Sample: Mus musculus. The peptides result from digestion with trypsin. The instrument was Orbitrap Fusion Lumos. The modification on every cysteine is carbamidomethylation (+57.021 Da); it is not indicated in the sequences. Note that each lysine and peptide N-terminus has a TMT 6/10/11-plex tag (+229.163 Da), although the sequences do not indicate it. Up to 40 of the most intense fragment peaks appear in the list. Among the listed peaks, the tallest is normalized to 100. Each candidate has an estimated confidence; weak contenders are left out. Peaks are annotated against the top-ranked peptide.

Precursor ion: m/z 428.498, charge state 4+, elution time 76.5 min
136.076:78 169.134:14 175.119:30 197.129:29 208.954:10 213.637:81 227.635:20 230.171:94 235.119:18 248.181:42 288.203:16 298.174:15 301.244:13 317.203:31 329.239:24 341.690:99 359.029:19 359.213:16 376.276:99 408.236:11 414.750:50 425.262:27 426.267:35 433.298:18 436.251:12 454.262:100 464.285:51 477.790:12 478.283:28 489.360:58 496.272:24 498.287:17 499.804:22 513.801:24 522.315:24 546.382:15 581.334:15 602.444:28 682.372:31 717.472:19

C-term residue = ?
That is arginine (R).

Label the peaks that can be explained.
175.12: y1
288.20: y2
425.26: y3
522.32: y4
359.21: b1
478.28: b6++
513.80: b7++
408.24: y3-NH3
498.29: b2-NH3
298.17: b3-NH3++
136.08: Imm-Y
230.17: tag ion

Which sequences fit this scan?
ERPPFVAYPHLR - confident, 99%

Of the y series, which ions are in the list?
y1, y2, y3 and y4.